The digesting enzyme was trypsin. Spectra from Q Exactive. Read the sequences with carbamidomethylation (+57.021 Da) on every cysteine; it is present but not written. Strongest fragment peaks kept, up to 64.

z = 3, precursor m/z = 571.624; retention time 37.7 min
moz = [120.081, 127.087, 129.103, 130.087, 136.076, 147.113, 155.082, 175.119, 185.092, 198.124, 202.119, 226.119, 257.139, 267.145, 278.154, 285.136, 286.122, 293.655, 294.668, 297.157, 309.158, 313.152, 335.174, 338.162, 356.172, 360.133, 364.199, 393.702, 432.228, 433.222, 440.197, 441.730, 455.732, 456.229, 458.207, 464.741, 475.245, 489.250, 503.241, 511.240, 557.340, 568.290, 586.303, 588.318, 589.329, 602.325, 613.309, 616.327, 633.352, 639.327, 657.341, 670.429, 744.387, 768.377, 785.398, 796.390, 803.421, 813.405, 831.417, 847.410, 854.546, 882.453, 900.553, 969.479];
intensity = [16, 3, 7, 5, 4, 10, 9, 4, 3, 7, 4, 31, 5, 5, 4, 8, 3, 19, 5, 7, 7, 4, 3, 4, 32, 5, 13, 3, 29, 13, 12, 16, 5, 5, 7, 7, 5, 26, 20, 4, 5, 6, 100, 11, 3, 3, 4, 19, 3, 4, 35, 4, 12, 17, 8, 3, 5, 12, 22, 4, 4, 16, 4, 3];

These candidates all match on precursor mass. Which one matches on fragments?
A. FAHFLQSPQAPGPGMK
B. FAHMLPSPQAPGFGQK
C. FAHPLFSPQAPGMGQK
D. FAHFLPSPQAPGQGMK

Option A: FAHFLQSPQAPGPGMK. Number of matched b and y ions: 18 for A, 2 for B, 3 for C and 7 for D.

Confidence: near certain
Fragment annotation:
imm F	120.081
PG-28 internal	127.087
y1-18	129.103
y1-17	130.087
y1	147.113
PG internal	155.082
SP internal	185.092
PQ-28 internal	198.124
PQ internal	226.119
HF-28 internal	257.139
y2	278.154
HF internal	285.136
PGM internal	286.122
y6(2+)	293.655
PQA internal	297.157
PGPG internal	309.158
QSP internal	313.152
y3	335.174
b3-18	338.162
b3	356.172
y4	432.228
PGPGM internal	440.197
y9(2+)	441.730
b8-18(2+)	455.732
b8-17(2+)	456.229
b8(2+)	464.741
a4	475.245
y5	489.250
b4	503.241
y6	586.303
b5	616.327
y7	657.341
b6	744.387
y8-17	768.377
y8	785.398
a7	803.421
b7-18	813.405
b7	831.417
y9	882.453
y10	969.479